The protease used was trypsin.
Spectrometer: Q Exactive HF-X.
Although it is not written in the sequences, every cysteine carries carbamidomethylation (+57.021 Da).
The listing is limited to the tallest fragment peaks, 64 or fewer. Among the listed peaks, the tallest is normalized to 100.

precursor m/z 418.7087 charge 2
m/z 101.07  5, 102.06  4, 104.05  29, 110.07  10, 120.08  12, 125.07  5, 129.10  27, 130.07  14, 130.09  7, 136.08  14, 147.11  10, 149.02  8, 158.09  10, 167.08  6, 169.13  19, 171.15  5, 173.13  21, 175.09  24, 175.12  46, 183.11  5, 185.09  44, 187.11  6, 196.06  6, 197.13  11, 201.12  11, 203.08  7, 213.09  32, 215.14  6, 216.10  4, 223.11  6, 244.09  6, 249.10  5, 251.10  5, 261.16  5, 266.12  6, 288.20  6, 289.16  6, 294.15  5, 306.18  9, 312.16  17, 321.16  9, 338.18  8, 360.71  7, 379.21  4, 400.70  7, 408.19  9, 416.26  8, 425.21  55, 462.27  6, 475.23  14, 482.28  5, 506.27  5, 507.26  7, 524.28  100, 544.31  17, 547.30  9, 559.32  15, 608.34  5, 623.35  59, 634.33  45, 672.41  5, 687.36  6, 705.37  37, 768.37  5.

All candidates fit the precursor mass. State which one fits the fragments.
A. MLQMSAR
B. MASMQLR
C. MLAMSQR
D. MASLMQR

B (MASMQLR). b and y ions matched to peaks: 2 for A, 7 for B, 2 for C and 5 for D.

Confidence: 0.99
Ion assignments:
* 175.12 = y1
* 634.33 = y5
* 705.37 = y6
* 104.05 = Imm-M
* 175.09 = a2
* 158.09 = y1-NH3
* 547.30 = y4
* 416.26 = y3
* 203.08 = b2
* 288.20 = y2
* 687.36 = y6-H2O
* 101.07 = Imm-Q